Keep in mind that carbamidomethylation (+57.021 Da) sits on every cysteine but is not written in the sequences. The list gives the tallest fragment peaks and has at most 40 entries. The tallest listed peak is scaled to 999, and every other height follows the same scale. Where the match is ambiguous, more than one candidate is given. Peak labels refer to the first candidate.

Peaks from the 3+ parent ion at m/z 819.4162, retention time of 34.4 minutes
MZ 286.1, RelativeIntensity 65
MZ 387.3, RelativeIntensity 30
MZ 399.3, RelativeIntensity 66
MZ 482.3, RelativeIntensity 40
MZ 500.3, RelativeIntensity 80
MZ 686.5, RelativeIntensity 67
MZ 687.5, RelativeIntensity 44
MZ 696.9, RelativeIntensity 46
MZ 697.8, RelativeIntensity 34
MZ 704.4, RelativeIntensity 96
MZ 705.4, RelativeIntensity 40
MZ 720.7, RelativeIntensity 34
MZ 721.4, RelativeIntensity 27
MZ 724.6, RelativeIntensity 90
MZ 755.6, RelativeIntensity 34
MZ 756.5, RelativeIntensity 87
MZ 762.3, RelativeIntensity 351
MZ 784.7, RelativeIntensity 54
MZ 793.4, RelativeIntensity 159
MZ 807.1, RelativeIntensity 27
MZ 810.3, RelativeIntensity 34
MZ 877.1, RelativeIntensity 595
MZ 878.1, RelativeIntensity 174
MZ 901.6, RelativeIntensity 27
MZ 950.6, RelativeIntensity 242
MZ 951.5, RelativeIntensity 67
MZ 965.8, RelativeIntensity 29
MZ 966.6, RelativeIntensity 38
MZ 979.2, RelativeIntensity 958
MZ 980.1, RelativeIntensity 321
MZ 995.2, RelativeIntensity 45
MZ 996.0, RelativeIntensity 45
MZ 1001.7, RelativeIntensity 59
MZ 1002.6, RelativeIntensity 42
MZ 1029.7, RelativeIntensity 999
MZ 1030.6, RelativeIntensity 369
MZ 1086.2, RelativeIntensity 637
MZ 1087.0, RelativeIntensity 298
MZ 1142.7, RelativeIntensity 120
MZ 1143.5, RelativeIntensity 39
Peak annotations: 1029.7 -> y19^2+; 979.2 -> y18^2+; 1086.2 -> y20^2+; 877.1 -> y16^2+; 762.3 -> y21^3+; 950.6 -> y17^2+; 1142.7 -> y21^2+; 704.4 -> b7; 724.6 -> y20^3+; 500.3 -> b5; 399.3 -> b4; 286.1 -> b3; 482.3 -> b5-H2O; 705.4 -> b7 iso1
Ranked matches:
1) TAIITGFPGETEEDHEGLLASLR (90%)
Mods: none | Formula: C107H170N28O38 | Calculated mass: 2455.2231 Da | Precursor mass error: +1.5 ppm | Explained intensity: 66% | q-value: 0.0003 | Protein match: Ribosomal protein uS12 methylthiotransferase RimO (rimO, A0AAC9QWS1) | Protein positions: 301-323 | Organism: Eubacterium limosum | Precursor neutral mass: 2455.227 Da

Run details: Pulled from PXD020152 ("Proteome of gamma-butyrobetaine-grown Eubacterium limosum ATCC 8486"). This sample is of Eubacterium limosum origin. Cells lysed (RIPA, urea/thiourea), TCA precipitated, reduced, alkylated, trypsin digested; online 2D LC (high-pH C18 in 8 fractions, then low-pH C18) on Orbitrap Fusion, data-dependent MS/MS. Sample conditions: strain: ATCC 8486; genome: CP019962.1; material: cells; treatment: gamma-butyrobetaine as growth substrate; dose: 50 mM; medium: defined anaerobic low salt medium. enzyme=trypsin. Acquisition was done on Orbitrap Fusion. Expect fragment mass errors of up to 0.5 m/z.